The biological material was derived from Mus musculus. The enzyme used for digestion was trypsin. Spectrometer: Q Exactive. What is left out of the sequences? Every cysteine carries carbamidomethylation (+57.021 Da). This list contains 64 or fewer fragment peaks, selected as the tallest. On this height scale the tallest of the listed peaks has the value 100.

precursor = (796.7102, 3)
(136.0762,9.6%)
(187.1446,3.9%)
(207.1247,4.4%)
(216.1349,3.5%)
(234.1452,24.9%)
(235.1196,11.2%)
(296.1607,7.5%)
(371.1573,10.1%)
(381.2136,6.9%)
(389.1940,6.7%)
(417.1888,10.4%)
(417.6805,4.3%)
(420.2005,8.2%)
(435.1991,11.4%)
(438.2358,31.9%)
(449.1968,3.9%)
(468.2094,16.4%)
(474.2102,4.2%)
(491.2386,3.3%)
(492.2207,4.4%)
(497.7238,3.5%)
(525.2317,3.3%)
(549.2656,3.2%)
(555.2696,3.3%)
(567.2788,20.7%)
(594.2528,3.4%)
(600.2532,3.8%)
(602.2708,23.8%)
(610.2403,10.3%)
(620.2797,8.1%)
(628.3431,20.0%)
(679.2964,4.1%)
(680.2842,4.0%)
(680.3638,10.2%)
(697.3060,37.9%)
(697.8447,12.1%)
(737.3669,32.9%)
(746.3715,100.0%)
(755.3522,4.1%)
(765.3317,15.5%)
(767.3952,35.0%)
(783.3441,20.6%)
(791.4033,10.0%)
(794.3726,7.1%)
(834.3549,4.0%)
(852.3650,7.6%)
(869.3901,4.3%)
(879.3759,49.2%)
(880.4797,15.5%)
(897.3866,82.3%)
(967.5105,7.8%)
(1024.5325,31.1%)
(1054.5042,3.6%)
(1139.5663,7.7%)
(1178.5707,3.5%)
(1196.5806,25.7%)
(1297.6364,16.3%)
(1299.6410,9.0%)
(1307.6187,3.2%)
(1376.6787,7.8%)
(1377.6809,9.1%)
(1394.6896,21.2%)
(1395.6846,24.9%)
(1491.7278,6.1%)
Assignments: y2 234.1452, y3 381.2136, y4 438.2358, y5 567.2788, y6 680.3638, y7 767.3952, y8 880.4797, y9 967.5105, y10 1024.5325, y11 1139.5663, y12 1196.5806, y13 1297.6364, y14 1394.6896, y14^2 697.8447, y15 1491.7278, y15^2 746.3715, b4 435.1991, b5 492.2207, b6 620.2797, b7 783.3441, b8 897.3866, b8^2 449.1968, b9^2 497.7238, y2-18 216.1349, y5-18 549.2656, y12-18 1178.5707, y14-18 1376.6787, y15-18^2 737.3669, b4-18 417.1888, b5-18 474.2102, b6-18 602.2708, b7-18 765.3317, b8-18 879.3759, a7 755.3522, a8 869.3901, internal PH-28 207.1247, internal PH 235.1196, internal PPT 296.1607, internal PTGD 371.1573, internal PHGQ 420.2005, internal PPTGD 468.2094, internal PPTGDG 525.2317, internal PHGQYN 697.3060, imm. Y 136.0762, y14-18 13C 1377.6809, y14 13C 1395.6846
Proposed peptides:
* EAPHGQYNPPTGDGSLSIEGFSK (prob. 0.99)
Elemental formula: C104H154N28O37; Monoisotopic mass: 2387.1030 Da; Error: +2.4 ppm; Bonds covered: 18 of 22; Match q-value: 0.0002; Protein match: Myomesin-3 (Myom3, A2ABU4); Position in protein: 1161-1183; Residues the ladder does not order: E1-H4, S22-K23